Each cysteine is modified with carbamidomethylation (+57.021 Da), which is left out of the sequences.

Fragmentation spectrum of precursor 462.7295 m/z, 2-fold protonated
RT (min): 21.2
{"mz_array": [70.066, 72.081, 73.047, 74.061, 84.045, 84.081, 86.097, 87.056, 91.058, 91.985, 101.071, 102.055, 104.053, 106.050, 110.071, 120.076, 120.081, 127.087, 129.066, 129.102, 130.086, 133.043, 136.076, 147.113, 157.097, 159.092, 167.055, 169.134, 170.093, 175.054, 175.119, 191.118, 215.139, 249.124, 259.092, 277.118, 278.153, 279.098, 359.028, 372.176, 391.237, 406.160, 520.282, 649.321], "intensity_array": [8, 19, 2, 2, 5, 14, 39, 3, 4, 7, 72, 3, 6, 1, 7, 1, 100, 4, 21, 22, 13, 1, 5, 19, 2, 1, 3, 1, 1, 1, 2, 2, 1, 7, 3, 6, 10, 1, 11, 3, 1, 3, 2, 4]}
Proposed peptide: GAFEEIMK - very high
Modifications: none; Chemical formula: C41H65N9O13S; Cleavages seen: 6 of 7; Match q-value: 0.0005; Source protein: Phosphate-binding protein (DYL72_16090, A0A191W982); Position in protein: 153-160; Protein's organism: Vibrio anguillarum; Order taken from the database: G1-A2
Peak identities:
* 84.05 = Imm-E-H2O
* 84.08 = Imm-K-NH3
* 86.10 = Imm-L/I
* 101.07 = a2
* 102.06 = Imm-E
* 104.05 = Imm-M
* 120.08 = Imm-F
* 129.07 = b2
* 129.10 = y1-H2O
* 130.09 = y1-NH3
* 147.11 = y1
* 249.12 = int. FE-CO
* 259.09 = int. EE
* 277.12 = int. FE
* 278.15 = y2
* 372.18 = int. EEI
* 391.24 = y3
* 406.16 = int. FEE
* 520.28 = y4
* 649.32 = y5

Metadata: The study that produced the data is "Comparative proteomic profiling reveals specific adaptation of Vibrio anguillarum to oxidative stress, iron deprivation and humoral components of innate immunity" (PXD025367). Source species: Vibrio anguillarum. Digestion was done with trypsin. How were the spectra acquired? On Q Exactive, using HCD.